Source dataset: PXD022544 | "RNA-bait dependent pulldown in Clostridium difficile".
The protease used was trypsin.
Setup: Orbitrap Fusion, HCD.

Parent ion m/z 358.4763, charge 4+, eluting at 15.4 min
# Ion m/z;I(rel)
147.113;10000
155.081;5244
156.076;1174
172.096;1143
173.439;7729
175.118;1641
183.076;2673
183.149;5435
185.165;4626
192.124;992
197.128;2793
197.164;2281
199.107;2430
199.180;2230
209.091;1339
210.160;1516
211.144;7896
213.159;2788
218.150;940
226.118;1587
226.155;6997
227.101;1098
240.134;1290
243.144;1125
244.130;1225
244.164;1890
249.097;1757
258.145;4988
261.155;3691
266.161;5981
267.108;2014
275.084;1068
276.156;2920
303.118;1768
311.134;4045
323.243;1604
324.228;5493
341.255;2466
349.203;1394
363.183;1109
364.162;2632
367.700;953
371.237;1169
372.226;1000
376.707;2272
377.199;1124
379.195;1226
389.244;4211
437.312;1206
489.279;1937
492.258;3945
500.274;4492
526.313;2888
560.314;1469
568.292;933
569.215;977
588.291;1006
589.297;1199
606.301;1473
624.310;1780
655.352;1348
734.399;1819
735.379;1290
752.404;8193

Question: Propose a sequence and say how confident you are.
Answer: KVLLPKPEHKNK - 0.99

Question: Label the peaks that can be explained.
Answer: 147.113: y_1; 210.160: b_2-H2O; 211.144: b_2-NH3; 243.144: y_2-H2O; 244.130: y_2-NH3; 261.155: y_2; 323.243: b_3-H2O; 324.228: b_3-NH3; 341.255: b_3; 364.162: PEH internal; 367.700: y_6-H2O 2+; 371.237: y_3-H2O; 372.226: y_3-NH3; 376.707: y_6 2+; 437.312: b_4-NH3; 489.279: y_8 2+; 492.258: KPEH internal; 526.313: y_4; 606.301: PEHKN internal; 655.352: y_5; 734.399: y_6-H2O; 735.379: y_6-NH3; 752.404: y_6

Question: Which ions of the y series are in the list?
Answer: y1, y2, y4, y5, y6 and y8.

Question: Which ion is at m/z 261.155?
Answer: It is y_2 at m/z 261.155: the last 2 residues (NK), charge 1+.

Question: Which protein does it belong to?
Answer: Polyribonucleotide nucleotidyltransferase (pnp, Q18BI4), residues 692 to 703.

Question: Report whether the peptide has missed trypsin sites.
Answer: Number missed: 2, directly after K1 and K10.